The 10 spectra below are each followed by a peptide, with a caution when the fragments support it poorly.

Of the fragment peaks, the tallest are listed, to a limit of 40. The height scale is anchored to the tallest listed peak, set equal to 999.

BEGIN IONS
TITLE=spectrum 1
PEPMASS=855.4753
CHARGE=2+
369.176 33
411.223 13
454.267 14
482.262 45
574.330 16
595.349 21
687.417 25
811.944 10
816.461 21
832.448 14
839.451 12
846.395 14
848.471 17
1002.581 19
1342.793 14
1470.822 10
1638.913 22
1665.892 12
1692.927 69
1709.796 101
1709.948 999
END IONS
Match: APAEILNGKEISAQIR
Confidence in the match: very likely
Elemental formula: C74H128N22O24 | Share of listed intensity explained: 80% | Bonds covered: 8 of 15 | Species: Homo sapiens | Order taken from the database: P2-A3, N7-K9, S12-R16
Interpreted peaks: 369.176: b4 | 454.267: a5 | 482.262: b5 | 574.330: y5 | 595.349: b6 | 687.417: y6 | 816.461: y7 | 1470.822: y13 | 1638.913: y15 | 1709.948: prec

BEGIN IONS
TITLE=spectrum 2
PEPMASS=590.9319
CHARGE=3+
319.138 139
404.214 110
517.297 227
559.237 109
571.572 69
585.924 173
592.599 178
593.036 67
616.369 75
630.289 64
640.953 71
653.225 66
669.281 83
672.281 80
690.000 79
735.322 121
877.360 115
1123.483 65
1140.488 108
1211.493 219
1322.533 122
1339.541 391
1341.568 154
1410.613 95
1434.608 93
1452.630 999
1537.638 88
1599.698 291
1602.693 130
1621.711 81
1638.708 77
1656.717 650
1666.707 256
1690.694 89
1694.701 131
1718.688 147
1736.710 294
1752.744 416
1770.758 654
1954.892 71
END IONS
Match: TNYINENM(ox)EQNEQK
Confidence in the match: toss-up
Interpreted peaks: 404.214: y3 | 735.322: b6 | 1537.638: y12-H2O | 1770.758: prec

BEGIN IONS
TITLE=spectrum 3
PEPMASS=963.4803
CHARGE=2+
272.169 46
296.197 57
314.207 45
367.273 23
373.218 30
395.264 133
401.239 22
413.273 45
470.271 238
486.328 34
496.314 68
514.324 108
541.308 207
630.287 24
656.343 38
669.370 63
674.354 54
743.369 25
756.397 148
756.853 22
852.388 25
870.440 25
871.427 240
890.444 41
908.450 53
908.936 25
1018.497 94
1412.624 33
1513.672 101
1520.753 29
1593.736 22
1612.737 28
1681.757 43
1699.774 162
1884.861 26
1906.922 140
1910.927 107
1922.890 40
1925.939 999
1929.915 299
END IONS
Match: LISVSSEGHC(cam)IIYYER
Confidence in the match: very likely
Elemental formula: C85H132N22O27S | Share of listed intensity explained: 42% | Bonds covered: 5 of 15 | Species: Homo sapiens | Order taken from the database: S5-I11, Y13-R16
Interpreted peaks: 296.197: b3-H2O | 314.207: b3 | 395.264: b4-H2O | 413.273: b4 | 630.287: y4 | 743.369: y5 | 1513.672: y12 | 1612.737: y13 | 1681.757: y14-H2O | 1699.774: y14 | 1925.939: prec

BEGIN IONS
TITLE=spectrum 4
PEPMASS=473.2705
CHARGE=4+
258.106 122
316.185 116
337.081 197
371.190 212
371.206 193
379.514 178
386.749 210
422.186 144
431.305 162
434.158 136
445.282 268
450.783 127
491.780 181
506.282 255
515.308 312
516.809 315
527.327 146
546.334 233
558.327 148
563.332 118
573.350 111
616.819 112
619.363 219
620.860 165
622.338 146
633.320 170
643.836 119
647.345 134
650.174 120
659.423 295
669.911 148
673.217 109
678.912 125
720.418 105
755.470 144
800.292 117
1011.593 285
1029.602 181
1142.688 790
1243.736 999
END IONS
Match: TATIM(ox)IQKTVRGWLQK
Confidence in the match: very likely
Elemental formula: C84H144N24O23S | Share of listed intensity explained: 20% | Bonds covered: 4 of 15 | Species: Homo sapiens | Order taken from the database: T1-M5, K8-R11, G12-K16
Interpreted peaks: 316.185: y5++ | 558.327: y9++ | 647.345: b6 | 669.911: y11-H2O++ | 678.912: y11++ | 1243.736: y10

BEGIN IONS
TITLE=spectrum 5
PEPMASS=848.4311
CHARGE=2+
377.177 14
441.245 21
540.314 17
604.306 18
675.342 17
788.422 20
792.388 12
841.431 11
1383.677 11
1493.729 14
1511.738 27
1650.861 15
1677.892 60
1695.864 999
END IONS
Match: LAQQVC(cam)HAIANISDR
Confidence in the match: very likely
Elemental formula: C70H118N24O23S | Share of listed intensity explained: 92% | Bonds covered: 8 of 14 | Species: Homo sapiens | Order taken from the database: L1-A2, C6-A8, N11-I12, S13-R15
Interpreted peaks: 377.177: y3 | 441.245: b4 | 540.314: b5 | 604.306: y5 | 675.342: y6 | 788.422: y7 | 1383.677: y12 | 1493.729: y13-H2O | 1511.738: y13 | 1695.864: prec

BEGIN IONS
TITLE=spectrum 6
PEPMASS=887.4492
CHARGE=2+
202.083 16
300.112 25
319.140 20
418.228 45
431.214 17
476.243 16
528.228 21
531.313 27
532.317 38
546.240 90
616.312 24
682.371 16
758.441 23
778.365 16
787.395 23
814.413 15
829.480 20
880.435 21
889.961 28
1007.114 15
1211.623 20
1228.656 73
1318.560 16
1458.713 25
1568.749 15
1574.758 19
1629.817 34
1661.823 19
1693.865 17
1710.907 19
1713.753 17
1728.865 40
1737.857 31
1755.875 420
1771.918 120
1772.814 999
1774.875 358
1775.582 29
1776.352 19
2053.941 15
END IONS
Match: ESVETPEQKGLTYHR
Confidence in the match: toss-up
Interpreted peaks: 528.228: b5-H2O | 546.240: b5 | 814.413: y14-NH3++ | 1211.623: y10-NH3 | 1228.656: y10 | 1458.713: y12

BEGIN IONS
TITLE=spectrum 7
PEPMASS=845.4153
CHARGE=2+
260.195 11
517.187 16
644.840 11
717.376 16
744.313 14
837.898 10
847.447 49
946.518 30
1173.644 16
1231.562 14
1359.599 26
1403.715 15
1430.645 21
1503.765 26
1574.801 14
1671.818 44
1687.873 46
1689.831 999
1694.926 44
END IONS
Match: DATNDQVTKDAAEAIK
Confidence in the match: very likely
Elemental formula: C69H116N20O29 | Share of listed intensity explained: 84% | Bonds covered: 8 of 15 | Species: Homo sapiens | Order taken from the database: T3-N4, Q6-V7, T8-K9, D10-E13, I15-K16
Interpreted peaks: 260.195: y2 | 517.187: b5 | 644.840: y12++ | 717.376: y7 | 744.313: b7 | 946.518: y9 | 1173.644: y11 | 1359.599: b13 | 1430.645: b14 | 1503.765: y14 | 1574.801: y15 | 1689.831: prec

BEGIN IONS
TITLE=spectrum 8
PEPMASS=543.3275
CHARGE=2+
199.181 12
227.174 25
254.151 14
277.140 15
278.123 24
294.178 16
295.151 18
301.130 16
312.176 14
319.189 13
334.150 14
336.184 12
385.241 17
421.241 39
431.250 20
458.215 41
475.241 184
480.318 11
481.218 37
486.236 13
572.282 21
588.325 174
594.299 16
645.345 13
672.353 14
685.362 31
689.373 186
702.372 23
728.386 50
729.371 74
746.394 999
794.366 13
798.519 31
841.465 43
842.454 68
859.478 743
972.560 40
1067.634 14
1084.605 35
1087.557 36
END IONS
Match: LLIGTLYHR
Confidence in the match: near certain
Elemental formula: C51H84N14O12 | Share of listed intensity explained: 87% | Bonds covered: 7 of 8 | Species: Homo sapiens | Order taken from the database: H8-R9
Interpreted peaks: 199.181: a2 | 227.174: b2 | 295.151: y2-NH3 | 301.130: int(YH) | 312.176: y2 | 336.184: y5-H2O++ | 385.241: int(LIGT) | 421.241: y7-H2O++ | 458.215: y3-NH3 | 475.241: y3 | 480.318: b5-H2O | 588.325: y4 | 689.373: y5 | 728.386: y6-H2O | 729.371: y6-NH3 | 746.394: y6 | 841.465: y7-H2O | 842.454: y7-NH3 | 859.478: y7 | 972.560: y8

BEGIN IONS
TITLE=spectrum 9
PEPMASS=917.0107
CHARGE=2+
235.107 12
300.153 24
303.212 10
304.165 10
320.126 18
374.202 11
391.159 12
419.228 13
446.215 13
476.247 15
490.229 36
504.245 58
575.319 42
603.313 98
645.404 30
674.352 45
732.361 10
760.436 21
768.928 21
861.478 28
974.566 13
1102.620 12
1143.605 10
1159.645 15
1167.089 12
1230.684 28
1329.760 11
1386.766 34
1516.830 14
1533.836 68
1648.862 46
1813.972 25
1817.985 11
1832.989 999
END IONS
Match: LADFGVAGQLTDTQIKR
Confidence in the match: very likely
Elemental formula: C80H133N23O26 | Share of listed intensity explained: 90% | Bonds covered: 12 of 16 | Order taken from the database: L1-A2, T13-I15, K16-R17
Interpreted peaks: 300.153: b3 | 303.212: y2 | 304.165: int(FGV) | 320.126: int(DFG) | 391.159: int(ADFG) | 476.247: a5 | 504.245: b5 | 575.319: a6 | 603.313: b6 | 645.404: y5 | 674.352: b7 | 760.436: y6 | 861.478: y7 | 974.566: y8 | 1102.620: y9 | 1159.645: y10 | 1230.684: y11 | 1329.760: y12 | 1386.766: y13 | 1516.830: y14-NH3 | 1533.836: y14 | 1648.862: y15 | 1832.989: prec

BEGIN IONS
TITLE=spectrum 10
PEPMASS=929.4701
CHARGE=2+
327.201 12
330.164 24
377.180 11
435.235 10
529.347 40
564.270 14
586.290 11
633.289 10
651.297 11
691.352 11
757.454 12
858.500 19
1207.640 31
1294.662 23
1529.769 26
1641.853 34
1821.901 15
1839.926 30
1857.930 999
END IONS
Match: EKQAPRNASKPSSSTNR
Confidence in the match: toss-up
Interpreted peaks: 564.270: y5 | 633.289: y6-H2O | 651.297: y6 | 691.352: b13++ | 1207.640: b11 | 1294.662: b12 | 1857.930: prec

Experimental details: Sampled organism(s): Homo sapiens. The study asks how hypoxia promotes glycolysis beyond HIF-1-driven transcription of glycolytic enzymes. Rate-limiting glycolytic enzymes were immunoprecipitated from Caco-2 intestinal epithelial cells kept in normoxia or hypoxia (1% O2), and their interactomes were analysed by mass spectrometry. The proteins were cleaved with trypsin. These spectra were measured on Q Exactive. The software merged each recognised isotope cluster into one peak at charge 1.